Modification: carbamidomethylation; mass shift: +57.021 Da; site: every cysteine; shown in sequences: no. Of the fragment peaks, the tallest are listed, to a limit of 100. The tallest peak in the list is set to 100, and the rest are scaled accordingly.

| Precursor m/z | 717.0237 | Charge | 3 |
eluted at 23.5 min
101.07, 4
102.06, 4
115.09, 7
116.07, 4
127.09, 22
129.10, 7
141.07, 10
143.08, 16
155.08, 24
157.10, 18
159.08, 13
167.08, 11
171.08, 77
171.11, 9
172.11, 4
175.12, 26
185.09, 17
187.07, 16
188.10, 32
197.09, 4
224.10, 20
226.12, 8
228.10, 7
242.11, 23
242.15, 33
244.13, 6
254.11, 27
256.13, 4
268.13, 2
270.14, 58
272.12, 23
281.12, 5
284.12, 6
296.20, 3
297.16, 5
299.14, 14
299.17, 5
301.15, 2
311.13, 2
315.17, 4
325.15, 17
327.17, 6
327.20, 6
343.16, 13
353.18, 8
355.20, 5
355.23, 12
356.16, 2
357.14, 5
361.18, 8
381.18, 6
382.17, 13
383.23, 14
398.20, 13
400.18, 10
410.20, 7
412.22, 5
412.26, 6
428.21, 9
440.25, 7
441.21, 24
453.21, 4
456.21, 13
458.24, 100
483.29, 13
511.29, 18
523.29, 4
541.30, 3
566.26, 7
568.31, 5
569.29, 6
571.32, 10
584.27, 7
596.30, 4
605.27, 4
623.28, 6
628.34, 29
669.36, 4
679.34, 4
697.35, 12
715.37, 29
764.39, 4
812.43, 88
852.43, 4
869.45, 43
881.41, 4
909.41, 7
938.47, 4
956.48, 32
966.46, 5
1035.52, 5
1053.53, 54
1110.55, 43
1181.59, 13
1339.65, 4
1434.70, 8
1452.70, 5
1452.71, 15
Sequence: GEP(ox)GVLGAP(ox)GTAGPSGPSGLPGER - 65%
Ion assignments:
m/z 175.12: y1
m/z 361.18: y3
m/z 458.24: y4
m/z 571.32: y5
m/z 628.34: y6
m/z 715.37: y7
m/z 812.43: y8
m/z 869.45: y9
m/z 956.48: y10
m/z 1053.53: y11
m/z 1110.55: y12
m/z 1181.59: y13
m/z 1339.65: y15
m/z 1452.71: y16
m/z 187.07: b2
m/z 357.14: b4
m/z 456.21: b5
m/z 569.29: b6
m/z 697.35: b8
m/z 441.21: y4-NH3
m/z 398.20: y8-NH3^2
m/z 852.43: y9-NH3
m/z 938.47: y10-H2O
m/z 1035.52: y11-H2O
m/z 679.34: b8-H2O
m/z 159.08: a2
m/z 272.12: a3
m/z 428.21: a5
m/z 541.30: a6
m/z 669.36: a8
m/z 127.09: int(GP-CO)
m/z 129.10: int(GV-CO)
m/z 143.08: int(P(ox)G-CO)
m/z 155.08: int(GP)
m/z 157.10: int(GV)
m/z 171.08: int(P(ox)G)
m/z 171.11: int(LG)
m/z 185.09: int(AP(ox))
m/z 226.12: int(AGP)
m/z 242.11: int(GAP(ox))
m/z 242.15: int(LGA)
m/z 270.14: int(P(ox)GV)
m/z 284.12: int(PGE)
m/z 299.14: int(GAP(ox)G)
m/z 327.17: int(TAGP)
m/z 327.20: int(GVLG)
m/z 343.16: int(AP(ox)GT)
m/z 355.20: int(LGAP(ox))
m/z 383.23: int(P(ox)GVL)
m/z 400.18: int(P(ox)GTAG)
m/z 440.25: int(P(ox)GVLG)
m/z 511.29: int(P(ox)GVLGA)
m/z 102.06: E immonium

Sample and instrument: The sample was sourced from Equus caballus. Recorded for this sample: material: superficial digital flexor tendon fascicles; time: foetus (6-9 months gestation). Digestion enzyme: trypsin. Instrument | Q Exactive.